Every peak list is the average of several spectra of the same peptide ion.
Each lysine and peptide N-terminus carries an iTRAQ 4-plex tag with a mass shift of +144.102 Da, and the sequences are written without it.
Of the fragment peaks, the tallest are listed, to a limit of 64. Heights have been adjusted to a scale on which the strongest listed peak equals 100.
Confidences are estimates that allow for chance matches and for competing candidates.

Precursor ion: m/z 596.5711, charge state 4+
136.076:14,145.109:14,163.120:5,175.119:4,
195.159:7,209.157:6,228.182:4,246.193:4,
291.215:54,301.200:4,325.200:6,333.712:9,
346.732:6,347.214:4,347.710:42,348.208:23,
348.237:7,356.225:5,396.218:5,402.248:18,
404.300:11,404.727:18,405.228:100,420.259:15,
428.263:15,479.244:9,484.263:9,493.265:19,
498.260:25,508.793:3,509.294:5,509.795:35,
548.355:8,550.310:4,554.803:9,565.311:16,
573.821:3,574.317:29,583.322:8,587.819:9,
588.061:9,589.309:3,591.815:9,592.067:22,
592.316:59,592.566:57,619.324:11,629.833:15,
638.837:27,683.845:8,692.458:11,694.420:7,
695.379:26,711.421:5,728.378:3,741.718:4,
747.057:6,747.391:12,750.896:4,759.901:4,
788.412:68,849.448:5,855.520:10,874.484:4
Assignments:
* 291.215 = y1 +K
* 420.259 = y2 +E
* 692.458 = y3 +K
* 346.732 = y3²⁺
* 855.520 = y4 +Y
* 428.263 = y4²⁺
* 509.795 = y5²⁺ +Y
* 574.317 = y6²⁺ +E
* 638.837 = y7²⁺ +E
* 695.379 = y8²⁺ +L
* 759.901 = y9²⁺ +E
* 788.412 = y10²⁺ +G
* 209.157 = b1²⁺ +K
* 694.420 = b3 +YN
* 347.710 = b3²⁺
* 402.248 = y2-H2O
* 565.311 = y6-H2O²⁺
* 629.833 = y7-H2O²⁺
* 750.896 = y9-H2O²⁺
* 396.218 = b4-NH3²⁺
* 592.067 = precursor-H2O⁴⁺
* 592.316 = precursor-NH3⁴⁺
* 728.378 = internal EYYK
* 136.076 = Y immonium
* 145.109 = intact tag
* 348.208 = b3²⁺+i
* 592.566 = precursor-NH3⁴⁺+i
Call: KYNNGELEEYYKEK
Confidence: 99%
Formula: C97[13C]12H167N23[15N]4O32; Intensity explained: 62%; Stretches of unproven order: Y2-N3

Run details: The specimen is from Plasmodium falciparum. Dissociation method: HCD.